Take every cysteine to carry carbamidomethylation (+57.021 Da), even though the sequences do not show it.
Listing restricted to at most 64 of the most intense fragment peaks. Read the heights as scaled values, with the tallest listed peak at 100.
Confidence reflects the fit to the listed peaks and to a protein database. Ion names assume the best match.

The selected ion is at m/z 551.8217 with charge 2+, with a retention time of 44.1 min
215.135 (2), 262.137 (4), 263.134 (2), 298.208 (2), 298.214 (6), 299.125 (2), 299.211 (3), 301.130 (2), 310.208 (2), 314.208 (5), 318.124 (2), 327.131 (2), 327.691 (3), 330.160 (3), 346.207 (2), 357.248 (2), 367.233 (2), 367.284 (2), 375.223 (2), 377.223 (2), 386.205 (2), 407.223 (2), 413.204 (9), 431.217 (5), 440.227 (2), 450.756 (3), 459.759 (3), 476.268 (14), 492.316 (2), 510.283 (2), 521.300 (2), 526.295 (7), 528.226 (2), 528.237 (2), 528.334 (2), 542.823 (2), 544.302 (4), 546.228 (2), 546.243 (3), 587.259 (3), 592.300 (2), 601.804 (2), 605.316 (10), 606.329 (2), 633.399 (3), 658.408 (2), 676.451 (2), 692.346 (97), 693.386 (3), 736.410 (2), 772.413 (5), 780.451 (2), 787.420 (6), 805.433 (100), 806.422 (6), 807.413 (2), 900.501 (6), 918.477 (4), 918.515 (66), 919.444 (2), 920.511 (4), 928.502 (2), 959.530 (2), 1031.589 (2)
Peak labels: 262.137 y2, 375.223 y3, 476.268 y4, 605.316 y5, 692.346 y6, 805.433 y7, 918.515 y8, 459.759 y8(2+), 1031.589 y9, 298.214 b3, 787.420 y7-18, 900.501 y8-18, 450.756 y8-18(2+), 542.823 parent-18(2+), 314.208 int(LLS)
Peptide: ALLLSETLDK (prob. 99%)
Elemental formula: C49H87N11O17
Mass error: +0.6 ppm
Intensity explained: 72%
Backbone bonds with an ion: 8 of 9
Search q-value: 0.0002
Source protein: Isocitrate dehydrogenase (NADP(+)) (NEF87_000071, A0ABY6HMJ4)
Measured neutral mass: 1101.629 Da

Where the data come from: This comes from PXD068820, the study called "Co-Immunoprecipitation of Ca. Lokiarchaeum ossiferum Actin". Sample organism: Candidatus Lokiarchaeum ossiferum. Conditions of this sample: material: formaldehyde-crosslinked cell lysate; treatment: anti-Lokiactin antibody pull-down; extract: immunoprecipitation, on-bead digest. Proteins were cut into peptides with trypsin. Instrument = timsTOF HT.